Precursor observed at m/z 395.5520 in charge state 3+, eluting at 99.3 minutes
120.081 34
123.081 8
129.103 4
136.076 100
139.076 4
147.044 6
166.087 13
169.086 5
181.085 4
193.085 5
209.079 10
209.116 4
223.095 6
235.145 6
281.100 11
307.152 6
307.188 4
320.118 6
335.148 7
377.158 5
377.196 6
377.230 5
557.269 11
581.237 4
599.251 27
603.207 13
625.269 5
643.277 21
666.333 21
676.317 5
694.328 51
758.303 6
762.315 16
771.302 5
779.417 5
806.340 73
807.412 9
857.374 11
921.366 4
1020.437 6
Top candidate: RPDSTHLLVF
Match confidence: 90%
Competing matches: -
Chemical formula: C54H85N15O15
Bond coverage: 4 of 9
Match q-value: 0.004
Protein: Integrin beta-4 (ITGB4, P16144)
Location: 252-261
Taxon: Homo sapiens
Order not shown by the fragments: R1-T5, L8-V9
What each peak is:
120.08 imm(F)
166.09 y(1)
557.27 b(5)
666.33 a(6)
676.32 b(6)-H2O
694.33 b(6)
779.42 a(7)
807.41 b(7)

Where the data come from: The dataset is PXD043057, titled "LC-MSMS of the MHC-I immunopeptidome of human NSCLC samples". Organism of origin: Homo sapiens. Experimental condition: material: lung tumor tissue; clinical group: non-small cell lung carcinoma; extract: MHC class I immunoprecipitation (W6/32), eluted peptides. Digestion: none; peptides measured without protease treatment. Instrument: orbitrap.